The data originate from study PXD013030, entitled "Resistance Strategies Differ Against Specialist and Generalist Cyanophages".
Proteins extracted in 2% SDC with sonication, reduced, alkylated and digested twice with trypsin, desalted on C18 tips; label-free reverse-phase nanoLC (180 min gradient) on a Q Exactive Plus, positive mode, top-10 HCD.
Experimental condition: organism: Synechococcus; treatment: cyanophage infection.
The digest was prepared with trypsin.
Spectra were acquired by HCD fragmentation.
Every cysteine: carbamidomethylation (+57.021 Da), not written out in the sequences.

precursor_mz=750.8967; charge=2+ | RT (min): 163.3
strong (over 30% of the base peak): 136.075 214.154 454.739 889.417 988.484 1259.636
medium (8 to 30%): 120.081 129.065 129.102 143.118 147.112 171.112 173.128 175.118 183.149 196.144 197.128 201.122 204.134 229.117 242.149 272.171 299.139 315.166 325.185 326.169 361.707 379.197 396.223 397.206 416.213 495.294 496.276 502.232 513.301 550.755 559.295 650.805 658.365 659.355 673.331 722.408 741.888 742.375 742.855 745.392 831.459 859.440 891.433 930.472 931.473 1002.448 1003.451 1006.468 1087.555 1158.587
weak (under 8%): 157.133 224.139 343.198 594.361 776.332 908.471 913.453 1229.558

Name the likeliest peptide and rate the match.
QITAVVPYYGYAR
Posterior probability: 99%
Close rivals: none in contention

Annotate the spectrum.
y7: 889.417
y11: 1259.636
y8: 988.484
a2: 214.154
Y immonium: 136.075
y1: 175.118
b4-NH3: 397.206
p-H2O(2+): 741.888
b2: 242.149
internal-VP: 197.128
p-NH3(2+): 742.375
y9: 1087.555
b5-NH3: 496.276
y10: 1158.587
internal-AV-CO: 143.118
b4-H2O: 396.223
b3-H2O: 325.185
internal-AV: 171.112
b3-NH3: 326.169
b5-H2O: 495.294
b5: 513.301
b2-H2O: 224.139
b3: 343.198
b6-H2O: 594.361

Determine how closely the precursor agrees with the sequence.
The error is +1.1 ppm, given a calculated m/z of 750.8959.

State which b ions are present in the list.
b2, b3 and b5.

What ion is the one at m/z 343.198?
m/z 343.198, ion b3, the first 3 residues (QIT), charge 1+.